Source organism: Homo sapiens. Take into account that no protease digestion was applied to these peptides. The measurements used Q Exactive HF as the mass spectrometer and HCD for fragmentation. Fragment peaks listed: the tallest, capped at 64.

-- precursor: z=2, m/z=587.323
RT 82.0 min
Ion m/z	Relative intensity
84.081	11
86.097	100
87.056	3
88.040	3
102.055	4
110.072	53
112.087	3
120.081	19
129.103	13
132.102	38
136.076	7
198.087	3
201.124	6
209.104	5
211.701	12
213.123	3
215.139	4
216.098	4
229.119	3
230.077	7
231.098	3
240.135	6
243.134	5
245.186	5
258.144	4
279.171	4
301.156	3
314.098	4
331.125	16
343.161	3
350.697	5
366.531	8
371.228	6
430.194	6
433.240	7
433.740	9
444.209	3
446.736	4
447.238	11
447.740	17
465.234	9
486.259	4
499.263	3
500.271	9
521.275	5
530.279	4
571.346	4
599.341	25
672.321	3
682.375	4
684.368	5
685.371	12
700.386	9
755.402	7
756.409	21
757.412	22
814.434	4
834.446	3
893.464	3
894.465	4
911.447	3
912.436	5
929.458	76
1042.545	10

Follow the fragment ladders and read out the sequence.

The precursor at m/z 587.323, charge 2+, has a neutral mass of 1172.631 Da.

b series, N-terminal end first, starting from the mass of a proton (1.007):
b2 258.144: +257.137 = a gap, perhaps E + K, or R + T
b3 371.228: +113.084 = L/I
b4 500.271: +129.043 = E
b5 599.341: +99.070 = V
b6 700.386: +101.045 = T
b7 814.434: +114.048 = N
b8 929.458: +115.024 = D
b9 1042.545: +113.087 = L/I
Remainder from the last b ion to MH+ minus water: 113.08 = L/I

Reading, N- to C-terminus: (257.137 Da)LEVTNDLL (unresolved stretches are given as masses). Read L as L or I.

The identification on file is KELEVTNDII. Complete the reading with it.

KE accounts for the 257.137 gap (calc. 257.138).
Total: 1172.629 Da calculated, 1172.631 Da from the precursor.

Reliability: 0.99
Peak labels: 132.102 (y1) | 245.186 (y2) | 258.144 (b2) | 371.228 (b3) | 500.271 (b4) | 599.341 (b5) | 700.386 (b6) | 350.697 (b6++) | 814.434 (b7) | 929.458 (b8) | 465.234 (b8++) | 1042.545 (b9) | 240.135 (b2-H2O) | 682.375 (b6-H2O) | 911.447 (b8-H2O) | 912.436 (b8-NH3) | 571.346 (a5) | 198.087 (int TN-H2O) | 201.124 (int VT) | 215.139 (int EL-CO) | 216.098 (int TN) | 229.119 (int EV) | 230.077 (int ND) | 243.134 (int EL) | 331.125 (int TND) | 343.161 (int NDI) | 430.194 (int VTND) | 444.209 (int EVTN) | 84.081 (immonium K-NH3) | 86.097 (immonium L/I) | 87.056 (immonium N) | 88.040 (immonium D) | 102.055 (immonium E)